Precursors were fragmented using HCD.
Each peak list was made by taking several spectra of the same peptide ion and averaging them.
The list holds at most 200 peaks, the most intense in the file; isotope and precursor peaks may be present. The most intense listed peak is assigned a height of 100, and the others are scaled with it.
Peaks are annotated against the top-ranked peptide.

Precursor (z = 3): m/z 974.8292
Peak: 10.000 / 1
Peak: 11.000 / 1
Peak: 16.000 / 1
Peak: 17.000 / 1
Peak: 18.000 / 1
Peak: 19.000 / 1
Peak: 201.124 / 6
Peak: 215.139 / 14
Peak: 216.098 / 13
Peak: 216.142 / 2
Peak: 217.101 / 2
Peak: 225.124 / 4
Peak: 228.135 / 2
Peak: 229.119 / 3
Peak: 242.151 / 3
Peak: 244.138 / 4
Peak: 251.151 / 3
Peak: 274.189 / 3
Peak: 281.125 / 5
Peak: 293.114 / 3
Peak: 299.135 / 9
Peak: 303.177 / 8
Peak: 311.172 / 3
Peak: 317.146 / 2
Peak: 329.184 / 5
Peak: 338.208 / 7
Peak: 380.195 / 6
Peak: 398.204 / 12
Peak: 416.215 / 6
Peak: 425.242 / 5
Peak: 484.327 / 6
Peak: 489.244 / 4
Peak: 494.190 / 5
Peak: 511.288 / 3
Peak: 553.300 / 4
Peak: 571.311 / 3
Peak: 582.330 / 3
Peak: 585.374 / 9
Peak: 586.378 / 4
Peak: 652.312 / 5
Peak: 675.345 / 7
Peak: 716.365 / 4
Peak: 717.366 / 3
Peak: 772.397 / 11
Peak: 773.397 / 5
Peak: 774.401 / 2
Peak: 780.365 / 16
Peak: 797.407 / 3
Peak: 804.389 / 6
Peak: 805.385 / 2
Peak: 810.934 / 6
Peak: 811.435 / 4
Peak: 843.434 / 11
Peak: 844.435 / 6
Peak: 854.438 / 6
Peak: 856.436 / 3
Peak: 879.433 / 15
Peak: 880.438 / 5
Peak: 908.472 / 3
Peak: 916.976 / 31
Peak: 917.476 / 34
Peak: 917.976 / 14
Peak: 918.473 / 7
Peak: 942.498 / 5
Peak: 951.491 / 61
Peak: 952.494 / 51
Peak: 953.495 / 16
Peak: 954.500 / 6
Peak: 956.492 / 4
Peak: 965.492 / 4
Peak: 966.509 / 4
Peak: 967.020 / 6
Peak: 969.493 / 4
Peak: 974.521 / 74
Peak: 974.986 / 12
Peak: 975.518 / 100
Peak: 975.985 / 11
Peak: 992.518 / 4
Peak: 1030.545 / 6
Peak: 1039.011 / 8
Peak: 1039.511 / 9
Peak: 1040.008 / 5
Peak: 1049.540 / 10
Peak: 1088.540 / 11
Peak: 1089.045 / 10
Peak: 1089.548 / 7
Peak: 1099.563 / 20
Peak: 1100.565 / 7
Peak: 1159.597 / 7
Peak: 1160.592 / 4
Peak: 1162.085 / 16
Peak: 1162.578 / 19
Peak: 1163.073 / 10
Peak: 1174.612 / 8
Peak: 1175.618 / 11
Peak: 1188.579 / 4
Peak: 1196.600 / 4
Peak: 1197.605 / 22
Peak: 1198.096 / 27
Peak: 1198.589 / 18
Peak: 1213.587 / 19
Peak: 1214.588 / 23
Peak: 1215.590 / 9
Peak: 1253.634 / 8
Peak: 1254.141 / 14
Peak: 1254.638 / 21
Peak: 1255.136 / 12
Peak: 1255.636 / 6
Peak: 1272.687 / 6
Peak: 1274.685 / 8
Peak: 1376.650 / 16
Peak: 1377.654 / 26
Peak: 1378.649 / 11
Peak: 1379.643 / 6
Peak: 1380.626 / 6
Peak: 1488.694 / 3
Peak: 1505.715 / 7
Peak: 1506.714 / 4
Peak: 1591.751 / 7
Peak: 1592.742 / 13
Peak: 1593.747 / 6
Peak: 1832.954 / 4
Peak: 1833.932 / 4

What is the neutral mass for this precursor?
2921.466 Da, from (m/z − 1.00728) × 3.

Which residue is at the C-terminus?
Arginine (R)

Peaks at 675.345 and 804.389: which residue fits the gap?
Observed 129.044, residue mass 129.043, matched to glutamate (E).

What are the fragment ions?
216.098 b3 | 217.101 b3 isotope | 299.135 b4-H2O | 303.177 y3 | 317.146 b4 | 398.204 b5-H2O | 416.215 b5 | 511.288 b6-H2O | 582.330 b7-H2O | 675.345 y6 | 804.389 y7 | 805.385 y7 isotope | 810.934 y14(2+) | 811.435 y14(2+) isotope | 908.472 y16-NH3(2+) | 916.976 y16(2+) | 917.476 y16(2+) isotope | 917.976 y16(2+) 2nd isotope | 918.473 y16(2+) 3rd isotope | 965.492 y17-H2O(2+) | 1030.545 y9 | 1039.011 y18(2+) | 1039.511 y18(2+) isotope | 1040.008 y18(2+) 2nd isotope | 1088.540 y19(2+) | 1089.045 y19(2+) isotope | 1089.548 y19(2+) 2nd isotope | 1159.597 y10 | 1160.592 y10 isotope | 1162.085 y20(2+) | 1162.578 y20(2+) isotope | 1163.073 y20(2+) 2nd isotope | 1188.579 y21-H2O(2+) | 1197.605 y21(2+) | 1198.096 y21(2+) isotope | 1198.589 y21(2+) 2nd isotope | 1254.141 y22(2+) | 1254.638 y22(2+) isotope | 1255.136 y22(2+) 2nd isotope | 1255.636 y22(2+) 3rd isotope | 1272.687 y11 | 1832.954 y16 | 1833.932 y16 isotope

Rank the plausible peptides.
{"GGTTVIAFVEDPDGYKIELIEEKDAGR": "confident, 99%"}

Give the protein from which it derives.
Lactoylglutathione lyase (gloA, P0AC81), residues 105 to 131.

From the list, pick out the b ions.
b3, b4 and b5.

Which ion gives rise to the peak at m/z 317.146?
The ion b4 gives the peak at m/z 317.146; it corresponds to the first 4 residues (GGTT), charge 1+.

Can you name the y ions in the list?
y3, y6, y7, y9, y10, y11, y14, y16, y18, y19, y20, y21 and y22.